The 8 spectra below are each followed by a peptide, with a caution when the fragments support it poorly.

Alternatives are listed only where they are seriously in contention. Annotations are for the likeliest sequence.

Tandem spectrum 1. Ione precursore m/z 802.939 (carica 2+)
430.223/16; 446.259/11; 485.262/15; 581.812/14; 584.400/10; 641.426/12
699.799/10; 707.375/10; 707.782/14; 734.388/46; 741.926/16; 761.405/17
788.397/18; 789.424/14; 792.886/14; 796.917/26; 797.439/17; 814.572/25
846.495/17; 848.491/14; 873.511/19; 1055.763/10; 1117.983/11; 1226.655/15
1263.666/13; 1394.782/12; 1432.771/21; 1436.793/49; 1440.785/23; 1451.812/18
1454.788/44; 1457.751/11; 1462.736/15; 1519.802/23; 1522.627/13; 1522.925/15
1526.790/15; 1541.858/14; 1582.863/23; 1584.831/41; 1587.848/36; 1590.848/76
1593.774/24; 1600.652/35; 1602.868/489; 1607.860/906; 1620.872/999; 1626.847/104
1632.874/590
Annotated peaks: none made
Interpretation: unidentified
Observed mass: 1603.863 Da

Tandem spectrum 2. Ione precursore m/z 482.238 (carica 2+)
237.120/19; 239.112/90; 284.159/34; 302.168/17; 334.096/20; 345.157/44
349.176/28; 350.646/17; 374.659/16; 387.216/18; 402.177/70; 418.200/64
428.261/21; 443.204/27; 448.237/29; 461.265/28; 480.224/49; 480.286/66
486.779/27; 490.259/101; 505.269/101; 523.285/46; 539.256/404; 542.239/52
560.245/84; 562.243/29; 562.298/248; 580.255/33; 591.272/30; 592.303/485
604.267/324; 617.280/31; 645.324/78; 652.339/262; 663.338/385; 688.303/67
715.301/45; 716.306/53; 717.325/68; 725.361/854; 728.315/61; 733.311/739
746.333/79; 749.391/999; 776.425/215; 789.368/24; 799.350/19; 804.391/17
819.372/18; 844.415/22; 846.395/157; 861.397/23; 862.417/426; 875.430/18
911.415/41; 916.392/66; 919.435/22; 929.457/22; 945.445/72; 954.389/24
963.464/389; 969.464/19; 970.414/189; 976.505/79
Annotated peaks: none made
Interpretation: no reliable match
Observed mass: 962.461 Da

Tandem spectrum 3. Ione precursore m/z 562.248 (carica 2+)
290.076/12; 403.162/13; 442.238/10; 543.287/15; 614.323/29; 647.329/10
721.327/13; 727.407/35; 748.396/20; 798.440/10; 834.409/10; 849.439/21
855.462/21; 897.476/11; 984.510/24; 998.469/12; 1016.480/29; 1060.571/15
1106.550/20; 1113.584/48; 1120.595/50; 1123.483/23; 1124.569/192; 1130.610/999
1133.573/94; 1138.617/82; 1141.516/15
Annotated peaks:
y6 721.327
y7 834.409
b2 290.076
b3 403.162
y4-H2O 442.238
p 1123.483
Interpretation: C(+57.02)ELTC(+57.02)IDGR (0.30)
Observed mass: 1122.481 Da

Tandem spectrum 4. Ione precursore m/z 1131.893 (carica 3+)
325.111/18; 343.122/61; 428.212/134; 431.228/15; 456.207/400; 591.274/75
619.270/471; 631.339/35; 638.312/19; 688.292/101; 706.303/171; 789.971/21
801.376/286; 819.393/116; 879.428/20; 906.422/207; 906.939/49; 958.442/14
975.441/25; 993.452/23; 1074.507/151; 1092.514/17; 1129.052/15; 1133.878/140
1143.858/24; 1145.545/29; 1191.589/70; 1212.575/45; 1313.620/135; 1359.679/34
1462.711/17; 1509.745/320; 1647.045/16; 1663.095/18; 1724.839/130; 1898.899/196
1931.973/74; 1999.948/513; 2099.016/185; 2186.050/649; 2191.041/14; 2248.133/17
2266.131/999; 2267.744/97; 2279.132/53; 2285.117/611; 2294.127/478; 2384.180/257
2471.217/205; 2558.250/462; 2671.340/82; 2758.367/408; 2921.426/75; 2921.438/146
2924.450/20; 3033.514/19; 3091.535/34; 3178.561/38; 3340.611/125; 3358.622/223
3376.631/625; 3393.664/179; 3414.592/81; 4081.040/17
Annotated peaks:
y6 631.339
y11 1212.575
y12 1313.620
y14 1509.745
y16 1724.839
y18 1898.899
y19 1999.948
y20 2099.016
y21 2186.050
y22 2285.117
y23 2384.180
y24 2471.217
y25 2558.250
y26 2671.340
y27 2758.367
y28 2921.426
y30 3091.535
y31 3178.561
b4-NH3 343.122
b5-NH3 456.207
b6-NH3 619.270
b7-NH3 706.303
b10-NH3 993.452
b11-NH3 1092.514
b12-NH3 1191.589
p 3393.664
Interpretation: QSSGLYSLSSVVSVTSSSQPVTC(+57.02)NVAHPATNTK (0.99)
Molecular formula: C142H233N41O53S
Observed mass: 3392.657 Da

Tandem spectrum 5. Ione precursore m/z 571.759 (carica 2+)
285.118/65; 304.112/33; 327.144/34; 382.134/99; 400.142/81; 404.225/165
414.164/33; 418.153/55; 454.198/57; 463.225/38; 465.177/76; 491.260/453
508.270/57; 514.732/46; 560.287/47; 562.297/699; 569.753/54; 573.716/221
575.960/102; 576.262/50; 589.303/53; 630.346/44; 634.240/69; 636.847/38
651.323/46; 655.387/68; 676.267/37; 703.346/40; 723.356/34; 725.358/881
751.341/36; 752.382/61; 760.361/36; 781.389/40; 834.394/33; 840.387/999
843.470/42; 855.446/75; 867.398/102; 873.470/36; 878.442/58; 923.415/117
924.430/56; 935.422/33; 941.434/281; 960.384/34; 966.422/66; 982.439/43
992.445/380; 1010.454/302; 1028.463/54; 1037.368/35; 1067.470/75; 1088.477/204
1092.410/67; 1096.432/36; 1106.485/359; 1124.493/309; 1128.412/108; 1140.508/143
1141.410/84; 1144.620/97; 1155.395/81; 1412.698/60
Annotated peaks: none made
Interpretation: not identified
Observed mass: 1141.503 Da

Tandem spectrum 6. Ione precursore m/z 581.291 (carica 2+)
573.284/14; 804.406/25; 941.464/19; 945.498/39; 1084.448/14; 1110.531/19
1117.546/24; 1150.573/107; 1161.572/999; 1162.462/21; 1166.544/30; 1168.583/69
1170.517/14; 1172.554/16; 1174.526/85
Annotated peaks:
y7 945.498
p 1161.572
Interpretation: TDRPQFQNR (0.60)
Observed mass: 1160.567 Da

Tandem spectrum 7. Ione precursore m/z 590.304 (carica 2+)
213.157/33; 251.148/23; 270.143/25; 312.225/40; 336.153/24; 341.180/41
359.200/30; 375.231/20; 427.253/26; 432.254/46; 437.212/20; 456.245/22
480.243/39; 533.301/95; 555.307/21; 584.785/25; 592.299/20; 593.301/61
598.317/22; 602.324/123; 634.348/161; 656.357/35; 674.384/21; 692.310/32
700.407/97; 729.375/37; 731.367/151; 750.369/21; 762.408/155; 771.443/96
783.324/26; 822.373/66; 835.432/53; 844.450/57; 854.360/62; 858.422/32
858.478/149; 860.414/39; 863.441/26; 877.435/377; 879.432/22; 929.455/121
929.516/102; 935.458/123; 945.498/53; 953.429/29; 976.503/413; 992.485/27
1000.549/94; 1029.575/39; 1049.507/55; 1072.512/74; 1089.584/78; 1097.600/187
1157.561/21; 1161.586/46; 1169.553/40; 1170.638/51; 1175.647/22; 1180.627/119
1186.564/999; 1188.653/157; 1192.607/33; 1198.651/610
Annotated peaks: none made
Interpretation: unknown
Observed mass: 1178.593 Da

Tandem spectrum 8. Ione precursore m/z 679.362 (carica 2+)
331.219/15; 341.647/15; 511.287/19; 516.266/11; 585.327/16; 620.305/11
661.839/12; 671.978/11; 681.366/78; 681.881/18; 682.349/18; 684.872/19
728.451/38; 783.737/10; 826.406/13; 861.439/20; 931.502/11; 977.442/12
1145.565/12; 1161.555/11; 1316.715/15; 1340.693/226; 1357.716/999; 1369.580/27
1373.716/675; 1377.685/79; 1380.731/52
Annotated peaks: none made
Interpretation: not identified
Observed mass: 1356.709 Da

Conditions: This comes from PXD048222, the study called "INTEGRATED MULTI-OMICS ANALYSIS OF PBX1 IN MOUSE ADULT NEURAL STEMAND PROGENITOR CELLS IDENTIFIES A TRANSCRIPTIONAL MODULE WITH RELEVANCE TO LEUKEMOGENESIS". The sample was taken from Mus musculus. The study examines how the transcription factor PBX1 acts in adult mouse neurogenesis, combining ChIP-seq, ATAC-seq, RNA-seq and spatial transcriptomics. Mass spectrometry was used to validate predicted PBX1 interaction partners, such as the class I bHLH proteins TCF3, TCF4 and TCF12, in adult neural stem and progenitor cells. The digest was prepared with trypsin. These spectra were measured on timsTOF Pro 2. The software merged each recognised isotope cluster into one peak at charge 1.